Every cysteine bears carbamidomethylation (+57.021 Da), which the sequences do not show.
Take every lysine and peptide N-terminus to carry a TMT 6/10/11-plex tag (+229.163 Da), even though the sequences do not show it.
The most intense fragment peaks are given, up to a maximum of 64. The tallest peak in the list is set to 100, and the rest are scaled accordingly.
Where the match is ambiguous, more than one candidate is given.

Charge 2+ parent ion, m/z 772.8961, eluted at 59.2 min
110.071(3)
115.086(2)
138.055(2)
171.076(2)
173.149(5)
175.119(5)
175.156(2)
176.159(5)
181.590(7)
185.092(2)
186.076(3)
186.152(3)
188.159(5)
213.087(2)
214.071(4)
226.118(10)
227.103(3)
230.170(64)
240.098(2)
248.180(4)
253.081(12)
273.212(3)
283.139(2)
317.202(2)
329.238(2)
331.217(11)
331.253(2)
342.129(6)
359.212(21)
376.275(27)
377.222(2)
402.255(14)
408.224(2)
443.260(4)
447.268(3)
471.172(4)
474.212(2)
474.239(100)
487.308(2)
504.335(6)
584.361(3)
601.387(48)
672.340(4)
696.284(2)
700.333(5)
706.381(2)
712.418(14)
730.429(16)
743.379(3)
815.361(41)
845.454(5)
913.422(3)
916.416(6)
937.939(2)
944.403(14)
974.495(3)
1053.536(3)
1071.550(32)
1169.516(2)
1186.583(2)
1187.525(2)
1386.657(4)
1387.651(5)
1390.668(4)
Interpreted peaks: 376.28 y1 | 504.34 y2 | 601.39 y3 | 730.43 y4 | 845.45 y5 | 974.50 y6 | 1071.55 y7 | 1186.58 y8 | 359.21 b1 | 474.24 b2 | 700.33 b4 | 815.36 b5 | 944.40 b6 | 1169.52 b8 | 487.31 y2-17 | 584.36 y3-17 | 712.42 y4-18 | 1053.54 y7-18 | 331.22 a1 | 672.34 a4 | 185.09 internal-DP-28 | 213.09 internal-DP | 226.12 internal-PQ | 227.10 internal-PE | 342.13 internal-DPE | 471.17 internal-PEDE | 696.28 internal-PEDEPQ | 230.17 whole tag
Candidates: {"EDPEDEPQK": "99%"}
Mods: only the fixed ones
Molecular formula: C60[13C]8H107N13[15N]2O25
Precursor mass error: +0.3 ppm
Intensity explained: 77%
Measured neutral mass: 1543.778 Da
Order not fixed by the main ion series: none

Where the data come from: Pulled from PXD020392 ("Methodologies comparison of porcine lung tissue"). The biological source of the sample is Sus scrofa domesticus. Lung proteins extracted by boiling in SDS/NP-40 lysis buffer, BCA and in-gel quantitation, TMT 11-plex labelling, peptide fractionation, Orbitrap LC-MS with MS2, SPS-MS3 or RTS-MS3 acquisition. Conditions of this sample: material: lung tissue; tmt mix: control and hydrogen sulfide inhalation lung samples; fraction: fraction 4. Digestion protease: trypsin. Fragmentation by HCD; spectra measured on Orbitrap Fusion Lumos.